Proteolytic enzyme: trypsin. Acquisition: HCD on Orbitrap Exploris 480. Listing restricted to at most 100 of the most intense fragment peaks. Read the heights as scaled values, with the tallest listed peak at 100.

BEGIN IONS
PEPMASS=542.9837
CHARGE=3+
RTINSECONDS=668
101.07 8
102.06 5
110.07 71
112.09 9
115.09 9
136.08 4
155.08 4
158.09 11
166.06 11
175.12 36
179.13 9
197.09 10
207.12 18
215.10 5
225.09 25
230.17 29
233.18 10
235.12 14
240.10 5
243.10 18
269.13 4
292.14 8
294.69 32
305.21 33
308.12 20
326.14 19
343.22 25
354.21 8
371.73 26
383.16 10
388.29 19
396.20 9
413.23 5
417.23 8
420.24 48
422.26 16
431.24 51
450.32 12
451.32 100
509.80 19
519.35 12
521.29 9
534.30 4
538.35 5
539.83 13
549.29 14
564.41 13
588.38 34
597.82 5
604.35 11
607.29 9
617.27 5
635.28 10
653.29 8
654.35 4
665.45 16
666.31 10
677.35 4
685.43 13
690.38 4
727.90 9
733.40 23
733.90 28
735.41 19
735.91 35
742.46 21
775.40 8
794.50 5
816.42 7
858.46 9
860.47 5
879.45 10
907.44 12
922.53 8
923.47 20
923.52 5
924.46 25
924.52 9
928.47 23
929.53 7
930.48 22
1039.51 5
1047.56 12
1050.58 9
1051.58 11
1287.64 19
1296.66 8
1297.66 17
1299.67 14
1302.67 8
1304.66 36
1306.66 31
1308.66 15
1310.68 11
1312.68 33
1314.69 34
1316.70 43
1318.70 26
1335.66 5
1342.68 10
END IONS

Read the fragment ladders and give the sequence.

A neutral mass of 1625.929 Da follows from the precursor at m/z 542.9837 with charge 3+.

The y series goes from the C-terminus, and its starting value is water plus a proton (19.018):
y1 451.32: +432.30 = K(+304.21)
y2 564.41: +113.09 = L/I
y3 665.45: +101.04 = T
y4 794.50: +129.05 = E
What remains between the final y ion and the whole peptide (MH+)? 832.44 = residues left unassigned

b ions in order from the N-terminus, measured from a proton (1.007):
b1 420.24: +419.23 = D with the terminal +304.21
b2 549.29: +129.05 = E
b3 677.35: +128.06 = Q

Between the cleavages of b 677.35 and y 794.50, by the precursor mass: 156.09 = R

The matched peptide is [TMTpro]-DEQRETLK[TMTpro], calculated mass 1625.923 Da. Note that the steps do not separate L from I.

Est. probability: 99%
Marked peaks:
imm. Q 101.07
imm. E 102.06
imm. R-NH3 112.09
whole tag 305.21
b4++ 417.23
b1 420.24
y1 451.32
a2 521.29
y6++ 539.83
b2 549.29
y2 564.41
y7++ 604.35
y3 665.45
b3 677.35
y4 794.50
b4-NH3 816.42